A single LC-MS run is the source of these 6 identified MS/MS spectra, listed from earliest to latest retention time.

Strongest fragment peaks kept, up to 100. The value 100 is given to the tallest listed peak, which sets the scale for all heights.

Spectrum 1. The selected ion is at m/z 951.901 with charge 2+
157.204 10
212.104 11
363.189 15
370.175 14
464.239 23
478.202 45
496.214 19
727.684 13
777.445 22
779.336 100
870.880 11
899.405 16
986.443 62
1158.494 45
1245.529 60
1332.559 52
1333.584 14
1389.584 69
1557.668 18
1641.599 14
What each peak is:
363.189 y3
464.239 y4
899.405 y8
986.443 y9
1158.494 y11
1245.529 y12
1332.559 y13
1389.584 y14
1557.668 y16
779.336 y16^2+
870.880 y19-H2O^2+
496.214 b7-H2O
212.104 internal GGP
Proposed peptide: GSSGGPAGSSGDSGSYQTSEK (very likely, 90%)
Theoretical neutral mass: 1901.7875 Da
Share of listed intensity explained: 79%
Taxon: Toxoplasma gondii

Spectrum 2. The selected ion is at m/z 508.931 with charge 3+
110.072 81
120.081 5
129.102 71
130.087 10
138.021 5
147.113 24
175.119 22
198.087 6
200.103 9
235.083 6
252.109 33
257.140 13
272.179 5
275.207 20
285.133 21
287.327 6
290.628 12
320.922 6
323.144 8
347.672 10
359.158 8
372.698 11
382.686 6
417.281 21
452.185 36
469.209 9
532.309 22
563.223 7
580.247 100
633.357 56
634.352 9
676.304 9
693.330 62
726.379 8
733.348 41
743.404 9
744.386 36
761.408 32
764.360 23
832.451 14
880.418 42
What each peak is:
147.113 y1
275.207 y2
417.281 y4
532.309 y5
633.357 y6
761.408 y7
832.451 y8
252.109 b2
323.144 b3
452.185 b4
580.247 b5
290.628 b5^2+
693.330 b6
764.360 b7
382.686 b7^2+
129.102 y1-H2O
130.087 y1-NH3
743.404 y7-H2O
744.386 y7-NH3
372.698 y7-NH3^2+
235.083 b2-NH3
563.223 b5-NH3
676.304 b6-NH3
200.103 internal AQ
359.158 internal TDAA
110.072 imm(H)
Proposed peptide: NHAEQLAQTDAAKK (near certain, 99%)
Theoretical neutral mass: 1523.7692 Da
Share of listed intensity explained: 78%
Taxon: Toxoplasma gondii

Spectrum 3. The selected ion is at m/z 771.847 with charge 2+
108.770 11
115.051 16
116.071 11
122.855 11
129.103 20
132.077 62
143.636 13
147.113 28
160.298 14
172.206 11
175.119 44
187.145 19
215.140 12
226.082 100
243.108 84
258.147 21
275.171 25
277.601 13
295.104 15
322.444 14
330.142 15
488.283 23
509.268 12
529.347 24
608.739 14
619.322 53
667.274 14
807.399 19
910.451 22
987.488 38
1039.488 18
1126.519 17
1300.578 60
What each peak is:
147.113 y1
275.171 y2
488.283 y4
619.322 y5
910.451 y7
1039.488 y8
1126.519 y9
1300.578 y11
243.108 b2
330.142 b3
129.103 y1-H2O
258.147 y2-NH3
226.082 b2-NH3
Proposed peptide: NQSSSEYQMNVQK (near certain, 99%)
Theoretical neutral mass: 1541.6780 Da
Share of listed intensity explained: 56%
Taxon: Toxoplasma gondii

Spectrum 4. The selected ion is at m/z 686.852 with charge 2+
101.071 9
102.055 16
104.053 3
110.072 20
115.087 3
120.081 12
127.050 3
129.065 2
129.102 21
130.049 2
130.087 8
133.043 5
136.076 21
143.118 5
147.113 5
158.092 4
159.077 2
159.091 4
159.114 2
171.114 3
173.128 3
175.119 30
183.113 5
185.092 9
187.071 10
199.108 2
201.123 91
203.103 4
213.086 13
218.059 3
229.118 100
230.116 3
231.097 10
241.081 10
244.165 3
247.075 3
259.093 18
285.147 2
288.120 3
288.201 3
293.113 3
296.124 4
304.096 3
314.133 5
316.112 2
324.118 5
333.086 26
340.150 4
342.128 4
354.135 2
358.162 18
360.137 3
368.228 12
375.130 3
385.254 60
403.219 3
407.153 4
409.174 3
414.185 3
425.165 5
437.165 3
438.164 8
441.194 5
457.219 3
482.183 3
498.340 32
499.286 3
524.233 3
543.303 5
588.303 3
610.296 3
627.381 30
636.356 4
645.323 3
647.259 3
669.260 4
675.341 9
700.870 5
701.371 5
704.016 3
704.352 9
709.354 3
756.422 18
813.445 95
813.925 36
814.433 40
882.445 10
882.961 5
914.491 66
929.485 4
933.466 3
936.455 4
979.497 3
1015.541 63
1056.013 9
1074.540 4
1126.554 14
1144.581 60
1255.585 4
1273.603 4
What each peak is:
175.119 y1
288.201 y2
385.254 y3
498.340 y4
627.381 y5
756.422 y6
813.445 y7
914.491 y8
1015.541 y9
1144.581 y10
229.118 b2
358.162 b3
158.092 y1-NH3
368.228 y3-NH3
340.150 b3-H2O
441.194 b4-H2O
201.123 a2
159.077 internal TG
185.092 internal TT-H2O
187.071 internal GE
203.103 internal TT
213.086 internal ET-H2O
231.097 internal ET
241.081 internal EE-H2O
259.093 internal EE
288.120 internal TGE
316.112 internal GEE
342.128 internal EET-H2O
360.137 internal EET
102.055 imm(E)
Proposed peptide: VEETTGEELPLR (near certain, 99%)
Theoretical neutral mass: 1371.6882 Da
Share of listed intensity explained: 64%
Taxon: Toxoplasma gondii

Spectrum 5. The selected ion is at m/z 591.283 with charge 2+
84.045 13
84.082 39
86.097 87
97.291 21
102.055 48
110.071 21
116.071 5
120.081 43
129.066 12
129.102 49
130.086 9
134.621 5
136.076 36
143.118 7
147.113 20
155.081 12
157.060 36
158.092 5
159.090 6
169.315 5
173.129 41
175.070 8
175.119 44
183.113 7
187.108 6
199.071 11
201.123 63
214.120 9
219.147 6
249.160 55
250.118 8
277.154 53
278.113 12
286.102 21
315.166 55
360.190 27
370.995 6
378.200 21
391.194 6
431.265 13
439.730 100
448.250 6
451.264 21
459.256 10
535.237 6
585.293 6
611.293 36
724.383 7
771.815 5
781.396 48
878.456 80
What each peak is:
175.119 y1
451.264 y3
611.293 y4
724.383 y5
781.396 y6
878.456 y7
439.730 y7^2+
175.070 b2
158.092 y1-NH3
157.060 b2-H2O
286.102 b3-H2O
155.081 internal PG
249.160 internal YL-CO
277.154 internal YL
84.045 imm(E-H2O)
86.097 imm(L/I)
102.055 imm(E)
136.076 imm(Y)
Proposed peptide: SSEPGLC[+57.0215]YLR (near certain, 99%)
Theoretical neutral mass: 1180.5547 Da
Share of listed intensity explained: 56%
Taxon: Toxoplasma gondii

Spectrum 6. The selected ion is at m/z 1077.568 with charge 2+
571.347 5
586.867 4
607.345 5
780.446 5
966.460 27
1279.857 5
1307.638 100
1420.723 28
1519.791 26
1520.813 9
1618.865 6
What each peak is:
966.460 y9
1307.638 y12
1420.723 y13
1519.791 y14
1618.865 y15
Proposed peptide: YLSTAVVLPMLPSSNTASFR (very likely, 90%)
Theoretical neutral mass: 2153.1191 Da
Share of listed intensity explained: 85%
Taxon: Toxoplasma gondii

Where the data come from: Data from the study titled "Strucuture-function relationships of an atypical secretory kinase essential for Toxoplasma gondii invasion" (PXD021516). The sample is from Toxoplasma gondii GT1. RON4 immunoprecipitate run into SDS-PAGE gel, in-gel trypsin digestion, nanoLC (Easy nLC 1000, C18) on Q Exactive Plus Orbitrap. The proteins underwent trypsin digestion. The mass spectrometer used for acquisition was Q Exactive Plus.